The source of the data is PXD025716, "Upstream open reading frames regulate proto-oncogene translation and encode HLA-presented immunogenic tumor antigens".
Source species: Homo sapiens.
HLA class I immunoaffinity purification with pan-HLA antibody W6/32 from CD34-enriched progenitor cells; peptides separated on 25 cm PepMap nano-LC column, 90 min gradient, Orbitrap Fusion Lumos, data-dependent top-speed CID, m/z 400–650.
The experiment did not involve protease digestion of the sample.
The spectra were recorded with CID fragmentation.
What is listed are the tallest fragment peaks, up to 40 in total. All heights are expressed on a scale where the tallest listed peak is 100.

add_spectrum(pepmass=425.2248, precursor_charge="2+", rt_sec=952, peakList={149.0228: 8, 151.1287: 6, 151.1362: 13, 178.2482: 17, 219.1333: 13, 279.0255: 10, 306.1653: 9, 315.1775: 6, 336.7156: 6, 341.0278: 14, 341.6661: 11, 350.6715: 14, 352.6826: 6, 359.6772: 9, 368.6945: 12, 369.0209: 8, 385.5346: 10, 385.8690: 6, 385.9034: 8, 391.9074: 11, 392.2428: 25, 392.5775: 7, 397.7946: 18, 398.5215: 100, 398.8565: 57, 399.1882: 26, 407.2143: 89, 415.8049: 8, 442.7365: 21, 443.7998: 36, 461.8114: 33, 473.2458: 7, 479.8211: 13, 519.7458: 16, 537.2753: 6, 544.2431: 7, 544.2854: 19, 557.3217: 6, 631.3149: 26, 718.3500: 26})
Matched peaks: 219.1333 y2, 306.1653 y3, 315.1775 b3, 473.2458 b5, 544.2854 b6, 631.3149 b7, 718.3500 b8, 359.6772 b8++, 350.6715 b8-H2O++
Match: SARSAASSL
Estimated probability: 98%
Modifications: none
Calculated mass: 848.4352 Da
Mass error: -0.2 ppm
Intensity explained: 18%
Cleavages seen: 5 of 8
Observed mass: 848.435 Da
Residues the ladder does not order: S1-R3, S4-A5